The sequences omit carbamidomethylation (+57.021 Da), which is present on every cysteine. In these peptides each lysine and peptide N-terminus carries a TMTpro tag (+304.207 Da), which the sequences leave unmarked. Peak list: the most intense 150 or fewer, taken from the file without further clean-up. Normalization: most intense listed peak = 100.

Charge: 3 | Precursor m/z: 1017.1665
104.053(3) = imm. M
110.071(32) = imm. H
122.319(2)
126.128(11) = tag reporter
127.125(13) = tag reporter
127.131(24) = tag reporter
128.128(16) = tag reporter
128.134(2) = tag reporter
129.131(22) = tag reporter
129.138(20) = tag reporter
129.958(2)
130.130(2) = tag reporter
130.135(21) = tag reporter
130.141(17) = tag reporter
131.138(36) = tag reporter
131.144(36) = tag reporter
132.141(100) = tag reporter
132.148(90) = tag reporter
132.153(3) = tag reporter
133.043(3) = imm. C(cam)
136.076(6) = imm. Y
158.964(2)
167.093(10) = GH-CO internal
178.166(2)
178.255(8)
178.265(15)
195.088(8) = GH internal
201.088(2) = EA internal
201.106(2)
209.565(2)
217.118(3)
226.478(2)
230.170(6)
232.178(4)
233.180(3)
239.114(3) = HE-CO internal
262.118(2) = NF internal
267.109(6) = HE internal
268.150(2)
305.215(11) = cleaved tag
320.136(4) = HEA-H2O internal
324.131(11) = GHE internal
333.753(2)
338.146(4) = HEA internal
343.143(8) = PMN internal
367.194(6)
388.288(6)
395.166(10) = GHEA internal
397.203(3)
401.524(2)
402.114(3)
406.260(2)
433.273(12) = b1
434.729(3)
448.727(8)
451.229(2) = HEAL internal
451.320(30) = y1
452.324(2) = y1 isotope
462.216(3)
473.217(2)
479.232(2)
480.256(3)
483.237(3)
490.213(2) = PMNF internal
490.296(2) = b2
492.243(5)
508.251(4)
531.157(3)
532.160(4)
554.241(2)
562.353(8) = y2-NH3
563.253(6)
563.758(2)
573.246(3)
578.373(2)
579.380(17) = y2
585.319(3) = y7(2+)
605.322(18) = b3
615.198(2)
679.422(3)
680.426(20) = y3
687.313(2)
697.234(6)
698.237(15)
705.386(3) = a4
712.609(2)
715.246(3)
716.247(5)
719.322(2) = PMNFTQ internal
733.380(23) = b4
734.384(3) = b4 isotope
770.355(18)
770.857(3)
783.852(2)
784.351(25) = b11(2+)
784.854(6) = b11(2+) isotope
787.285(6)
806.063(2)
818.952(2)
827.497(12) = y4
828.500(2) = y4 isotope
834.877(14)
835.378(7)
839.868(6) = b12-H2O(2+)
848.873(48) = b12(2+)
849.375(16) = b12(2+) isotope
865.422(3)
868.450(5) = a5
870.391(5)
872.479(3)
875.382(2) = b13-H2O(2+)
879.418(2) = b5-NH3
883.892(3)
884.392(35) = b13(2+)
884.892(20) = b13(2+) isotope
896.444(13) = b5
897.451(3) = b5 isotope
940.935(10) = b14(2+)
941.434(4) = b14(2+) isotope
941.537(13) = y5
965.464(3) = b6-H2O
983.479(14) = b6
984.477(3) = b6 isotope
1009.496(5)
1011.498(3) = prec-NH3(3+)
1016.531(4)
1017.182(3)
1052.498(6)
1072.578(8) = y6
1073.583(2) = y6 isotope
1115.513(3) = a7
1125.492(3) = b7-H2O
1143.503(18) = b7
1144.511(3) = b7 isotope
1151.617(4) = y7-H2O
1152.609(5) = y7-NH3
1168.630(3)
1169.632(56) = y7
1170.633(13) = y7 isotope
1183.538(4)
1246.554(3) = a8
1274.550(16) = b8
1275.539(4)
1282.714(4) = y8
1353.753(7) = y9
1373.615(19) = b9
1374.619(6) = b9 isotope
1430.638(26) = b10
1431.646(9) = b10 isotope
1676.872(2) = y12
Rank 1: QGDQYSCMVGHEALPMNFTQK
Probability: 0.99
Could also be: none in contention
Mods: only the fixed ones
Mass error: +0.8 ppm
Matched intensity: 81%
Measured neutral mass: 3048.478 Da
Stretches of unproven order: none

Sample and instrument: Derived from Mus musculus. The sample: material: heart. The protease used was trypsin. The spectra come from Orbitrap Fusion Lumos, and fragmentation was by HCD.